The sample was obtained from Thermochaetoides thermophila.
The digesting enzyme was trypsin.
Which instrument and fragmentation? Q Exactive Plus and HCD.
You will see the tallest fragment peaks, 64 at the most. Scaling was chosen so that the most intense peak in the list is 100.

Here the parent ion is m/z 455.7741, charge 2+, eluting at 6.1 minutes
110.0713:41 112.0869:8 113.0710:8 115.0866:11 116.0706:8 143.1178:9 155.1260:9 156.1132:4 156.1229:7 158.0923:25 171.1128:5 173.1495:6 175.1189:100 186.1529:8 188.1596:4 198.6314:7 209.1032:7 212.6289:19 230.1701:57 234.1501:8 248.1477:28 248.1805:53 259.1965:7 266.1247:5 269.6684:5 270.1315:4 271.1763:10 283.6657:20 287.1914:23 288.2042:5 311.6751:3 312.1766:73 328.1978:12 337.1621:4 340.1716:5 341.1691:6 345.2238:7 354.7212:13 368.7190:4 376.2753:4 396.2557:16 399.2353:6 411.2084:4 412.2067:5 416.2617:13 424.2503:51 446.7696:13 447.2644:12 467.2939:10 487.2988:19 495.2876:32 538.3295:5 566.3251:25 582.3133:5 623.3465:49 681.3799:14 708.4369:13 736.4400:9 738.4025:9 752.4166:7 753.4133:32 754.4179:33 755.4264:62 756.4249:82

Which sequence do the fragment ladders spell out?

The neutral mass of the precursor (m/z 455.7741, 2+) is 909.534 Da.

y series, C-terminal residue first, counted from water plus a proton (19.018):
y1 175.1189: +156.1011 = R
y2 288.2042: +113.0853 = L/I
y3 345.2238: +57.0196 = G
y4 416.2617: +71.0379 = A
y5 487.2988: +71.0371 = A
Remaining mass between the last y ion and MH+: 423.24 = tentatively G + H, after taking off the terminal +229.16, order unknown

The b-ion series, read from the N-terminus, with a start of 1.007 (one proton):
b1 287.1914: +286.1841 = G with the terminal +229.16
b2 424.2503: +137.0589 = H
b3 495.2876: +71.0373 = A
b4 566.3251: +71.0375 = A
b5 623.3465: +57.0214 = G
Remainder from the last b ion to MH+ minus water: 269.18 = tentatively L/I + R, order unknown

With a calculated mass of 909.535 Da, [TMT6plex]-GHAAGLR is the matched peptide. Note that the steps do not separate L from I.

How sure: 99%
Fragment assignments: 110.0713 = immonium H, 112.0869 = immonium R-17, 143.1178 = internal GL-28, 158.0923 = y1-17, 171.1128 = internal GL, 175.1189 = y1, 209.1032 = internal HA, 230.1701 = intact tag, 259.1965 = a1, 271.1763 = y2-17, 283.6657 = b4^2, 287.1914 = b1, 288.2042 = y2, 312.1766 = b5^2, 328.1978 = y3-17, 337.1621 = internal HAAG, 345.2238 = y3, 368.7190 = b6^2, 396.2557 = a2, 399.2353 = y4-17, 416.2617 = y4, 424.2503 = b2, 446.7696 = precursor-18^2, 447.2644 = precursor-17^2, 467.2939 = a3, 487.2988 = y5, 495.2876 = b3, 538.3295 = a4, 566.3251 = b4, 623.3465 = b5